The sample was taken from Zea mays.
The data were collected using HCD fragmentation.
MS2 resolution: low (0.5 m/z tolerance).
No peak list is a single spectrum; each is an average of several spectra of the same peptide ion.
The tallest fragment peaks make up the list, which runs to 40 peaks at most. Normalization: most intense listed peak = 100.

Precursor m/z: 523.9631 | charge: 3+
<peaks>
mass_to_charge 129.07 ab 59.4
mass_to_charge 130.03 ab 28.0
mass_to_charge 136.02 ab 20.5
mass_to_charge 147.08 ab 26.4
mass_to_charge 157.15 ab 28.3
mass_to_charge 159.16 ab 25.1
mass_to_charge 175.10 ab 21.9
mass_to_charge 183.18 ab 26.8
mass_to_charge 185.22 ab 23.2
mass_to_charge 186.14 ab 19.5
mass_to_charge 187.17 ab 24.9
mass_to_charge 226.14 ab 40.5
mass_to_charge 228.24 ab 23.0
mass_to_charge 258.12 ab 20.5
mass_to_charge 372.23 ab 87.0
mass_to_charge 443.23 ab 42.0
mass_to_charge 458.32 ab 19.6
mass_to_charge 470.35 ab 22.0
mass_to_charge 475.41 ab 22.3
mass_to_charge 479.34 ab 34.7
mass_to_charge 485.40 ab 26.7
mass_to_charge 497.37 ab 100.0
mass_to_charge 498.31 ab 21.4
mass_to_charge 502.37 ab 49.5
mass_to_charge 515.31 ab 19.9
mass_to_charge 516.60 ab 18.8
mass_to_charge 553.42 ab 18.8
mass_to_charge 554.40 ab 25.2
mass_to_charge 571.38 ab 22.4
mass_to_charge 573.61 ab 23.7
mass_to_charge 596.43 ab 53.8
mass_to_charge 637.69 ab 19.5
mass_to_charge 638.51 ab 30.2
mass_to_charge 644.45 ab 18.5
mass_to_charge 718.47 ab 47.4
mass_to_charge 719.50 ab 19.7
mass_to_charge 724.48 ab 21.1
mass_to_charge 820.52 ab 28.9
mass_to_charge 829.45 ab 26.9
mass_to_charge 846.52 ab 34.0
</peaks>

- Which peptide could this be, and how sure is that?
  KGTPIVQQFQAPQK
Match confidence: 0.99

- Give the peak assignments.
  147.08 -> y1; 372.23 -> y3; 443.23 -> y4; 571.38 -> y5; 718.47 -> y6; 846.52 -> y7; 497.37 -> b5; 596.43 -> b6; 724.48 -> b7; 129.07 -> y1-H2O; 553.42 -> y5-H2O; 829.45 -> y7-NH3; 479.34 -> b5-H2O; 498.31 -> b5 M+1; 719.50 -> y6 M+1

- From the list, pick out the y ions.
  y1, y3, y4, y5, y6 and y7.